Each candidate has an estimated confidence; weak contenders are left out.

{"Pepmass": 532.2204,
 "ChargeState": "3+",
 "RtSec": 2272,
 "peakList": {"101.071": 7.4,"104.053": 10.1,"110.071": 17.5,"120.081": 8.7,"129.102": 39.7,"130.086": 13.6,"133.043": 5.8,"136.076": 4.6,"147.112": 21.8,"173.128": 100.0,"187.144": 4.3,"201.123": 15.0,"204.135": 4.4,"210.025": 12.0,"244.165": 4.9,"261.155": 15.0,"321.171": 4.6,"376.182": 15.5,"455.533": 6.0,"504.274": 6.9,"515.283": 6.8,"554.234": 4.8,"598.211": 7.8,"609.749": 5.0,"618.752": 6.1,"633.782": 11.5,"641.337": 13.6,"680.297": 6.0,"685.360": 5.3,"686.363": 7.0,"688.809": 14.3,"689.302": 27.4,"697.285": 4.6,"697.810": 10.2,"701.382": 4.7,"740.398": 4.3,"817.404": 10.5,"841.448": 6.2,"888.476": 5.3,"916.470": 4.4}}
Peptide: DDKELC(cam)HVC(cam)C(cam)MK 90%
Elemental formula: C62H103N19O22S4 | Error: -0.9 ppm | Share of listed intensity explained: 30% | Bonds covered: 6 of 11 | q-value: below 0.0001 | Protein match: Disintegrin and metalloproteinase domain-containing protein 10 (ADAM10, O14672) | Protein positions: 589-600 | Observed mass: 1593.639 Da
Ion assignments: 147.112 -> y1 | 598.211 -> y4 | 697.285 -> y5 | 554.234 -> y8^2 | 618.752 -> y9^2 | 455.533 -> y10^3 | 129.102 -> y1-18 | 130.086 -> y1-17 | 609.749 -> y9-18^2 | 104.053 -> imm M | 110.071 -> imm H | 133.043 -> imm C(cam)

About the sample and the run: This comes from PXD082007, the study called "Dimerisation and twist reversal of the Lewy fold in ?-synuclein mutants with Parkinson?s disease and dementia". This one is from Homo sapiens. The sample: material: brain; extract: sarkosyl-insoluble fraction; clinical group: Parkinson's disease; method: label-free LC-MS/MS, Q Exactive Plus. Digest: trypsin. These are HCD spectra.